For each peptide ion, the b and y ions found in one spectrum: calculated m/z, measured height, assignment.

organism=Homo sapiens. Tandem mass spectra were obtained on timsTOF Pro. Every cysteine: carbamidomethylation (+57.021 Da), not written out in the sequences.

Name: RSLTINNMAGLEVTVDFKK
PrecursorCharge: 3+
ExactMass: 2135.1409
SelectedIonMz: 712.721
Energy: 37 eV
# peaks
(357.224,9331) (b3);
(458.272,7500) (b4);
(586.316,8252) (b11^2+);
(685.399,5669) (b6);
(700.372,10000) (b13^2+);
(836.488,7666) (y7);
(890.469,5669) (y16^2+);
(1135.636,2749) (y10)

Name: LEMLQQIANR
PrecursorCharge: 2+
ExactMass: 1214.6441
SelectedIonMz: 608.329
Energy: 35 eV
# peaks
(243.134,8945) (b2);
(360.199,8291) (y3);
(374.174,4634) (b3);
(473.283,5610) (y4);
(601.342,9512) (y5);
(729.400,5122) (y6);
(842.484,10000) (y7);
(973.525,8213) (y8)

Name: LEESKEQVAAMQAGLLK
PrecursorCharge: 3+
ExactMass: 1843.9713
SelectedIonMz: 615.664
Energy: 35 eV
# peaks
(373.281,5137) (y3);
(416.241,6846) (y8^2+);
(430.302,3784) (y4);
(587.304,6035) (b5);
(629.398,4055) (y6);
(716.346,5137) (b6);
(737.408,7476) (y14^2+);
(801.930,5854) (y15^2+);
(831.476,1711) (y8);
(844.405,3784) (b7);
(866.451,10000) (y16^2+);
(902.513,4143) (y9);
(943.473,6484) (b8);
(1085.547,4775) (b10);
(1258.682,6128) (y12)

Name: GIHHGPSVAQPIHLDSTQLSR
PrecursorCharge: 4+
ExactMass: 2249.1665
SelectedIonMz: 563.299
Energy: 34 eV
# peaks
(262.151,2158) (y2);
(300.156,10000) (b6^2+);
(445.231,3948) (b4);
(460.246,7422) (y8^2+);
(492.754,6631) (b10^2+);
(502.252,4106) (b5);
(503.294,1685) (y4);
(528.775,9160) (y9^2+);
(604.341,5630) (y5);
(633.844,4368) (y11^2+);
(686.337,3474) (b7);
(691.373,3052) (y6);
(697.873,3579) (y12^2+);
(733.392,3843) (y13^2+);
(785.405,2683) (b8);
(806.400,4211) (y7);
(826.442,2368) (y15^2+);
(856.442,1842) (b9);
(903.479,4895) (y17^2+);
(919.484,6631) (y8);
(984.501,3630) (b10);
(1056.543,3264) (y9);
(1169.627,4368) (y10);
(1266.680,1790) (y11)

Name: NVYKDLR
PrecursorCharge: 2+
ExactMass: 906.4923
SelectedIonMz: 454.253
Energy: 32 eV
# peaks
(288.203,5039) (y2);
(403.230,6401) (y3);
(531.325,6880) (y4);
(620.304,10000) (b5);
(694.388,8398) (y5);
(793.457,9438) (y6)

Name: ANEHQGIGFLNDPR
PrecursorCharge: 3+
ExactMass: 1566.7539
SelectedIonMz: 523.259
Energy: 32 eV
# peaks
(272.172,4731) (y2);
(452.189,6558) (b4);
(580.247,10000) (b5);
(614.326,4624) (y5);
(637.269,6235) (b6);
(750.353,7744) (b7);
(761.394,4517) (y6)

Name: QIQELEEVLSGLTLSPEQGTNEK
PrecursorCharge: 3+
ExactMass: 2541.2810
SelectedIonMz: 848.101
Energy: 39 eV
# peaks
(451.714,8794) (y8^2+);
(495.230,7163) (y9^2+);
(499.251,5674) (b4);
(548.267,4326) (y5);
(612.335,4326) (b5);
(676.326,5674) (y6);
(741.378,8726) (b6);
(805.369,2766) (y7);
(870.420,5674) (b7);
(902.421,7090) (y8);
(969.489,10000) (b8);
(989.453,3831) (y9);
(1082.573,3618) (b9);
(1102.537,4114) (y10);
(1203.585,4397) (y11);
(1373.691,1772) (y13)